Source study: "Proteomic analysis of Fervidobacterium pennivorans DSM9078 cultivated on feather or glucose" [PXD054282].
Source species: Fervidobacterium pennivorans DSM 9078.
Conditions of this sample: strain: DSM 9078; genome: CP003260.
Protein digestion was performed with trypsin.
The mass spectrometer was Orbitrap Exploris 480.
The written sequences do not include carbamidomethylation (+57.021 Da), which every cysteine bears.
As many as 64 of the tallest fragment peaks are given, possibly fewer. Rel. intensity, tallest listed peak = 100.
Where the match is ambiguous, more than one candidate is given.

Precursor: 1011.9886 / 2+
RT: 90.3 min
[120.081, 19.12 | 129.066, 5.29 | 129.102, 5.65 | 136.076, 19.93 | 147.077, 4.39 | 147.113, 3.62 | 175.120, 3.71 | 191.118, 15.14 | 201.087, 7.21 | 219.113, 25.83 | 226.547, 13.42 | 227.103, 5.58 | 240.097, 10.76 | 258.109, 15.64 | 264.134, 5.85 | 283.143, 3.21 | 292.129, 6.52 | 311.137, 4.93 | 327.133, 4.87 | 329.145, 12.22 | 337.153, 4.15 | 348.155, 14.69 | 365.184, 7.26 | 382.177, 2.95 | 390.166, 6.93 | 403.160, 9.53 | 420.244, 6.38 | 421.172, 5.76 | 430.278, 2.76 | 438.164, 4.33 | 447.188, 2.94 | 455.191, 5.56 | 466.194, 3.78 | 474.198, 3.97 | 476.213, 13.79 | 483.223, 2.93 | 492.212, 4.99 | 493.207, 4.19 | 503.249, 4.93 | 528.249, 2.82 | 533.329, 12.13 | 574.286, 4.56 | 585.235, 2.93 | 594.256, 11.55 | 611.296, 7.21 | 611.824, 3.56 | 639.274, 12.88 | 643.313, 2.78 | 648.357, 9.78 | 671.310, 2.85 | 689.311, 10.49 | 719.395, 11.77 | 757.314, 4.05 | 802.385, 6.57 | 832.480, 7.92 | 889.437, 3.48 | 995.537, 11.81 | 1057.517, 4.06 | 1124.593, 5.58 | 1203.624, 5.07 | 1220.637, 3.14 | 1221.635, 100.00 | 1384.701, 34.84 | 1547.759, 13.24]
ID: FAEQYYPEYLAN(+0.98)LSSVK
Est. probability: 99%
Modified residues: deamidation on N12 | Precursor mass error: +0.2 ppm | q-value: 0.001 | Source protein: Hydrogenase, Fe-only (Ferpe_0862, H9UBT3) | Measured neutral mass: 2021.963 Da | Stretches of unproven order: F1-A2, S14-V16
Fragment annotation:
  120.081 imm F
  129.102 y1-H2O
  136.076 imm Y
  147.113 y1
  191.118 a2
  201.087 internal AE
  219.113 b2
  227.103 internal PE
  240.097 internal EQ-H2O
  258.109 internal EQ
  264.134 internal QY-CO
  292.129 internal QY
  311.137 internal AEQ-H2O
  327.133 internal YY
  329.145 internal AEQ
  348.155 b3
  390.166 internal YPE
  403.160 internal EQY-H2O
  420.244 y4
  421.172 internal EQY
  455.191 internal QYY
  476.213 b4
  492.212 internal AEQY
  503.249 internal PEYL
  533.329 y5
  574.286 internal PEYLA
  639.274 b5
  648.357 y6
  689.311 internal PEYLAN(+0.98)
  719.395 y7
  832.480 y8
  995.537 y9
  1124.593 y10
  1203.624 y11-H2O
  1221.635 y11
  1384.701 y12
  1547.759 y13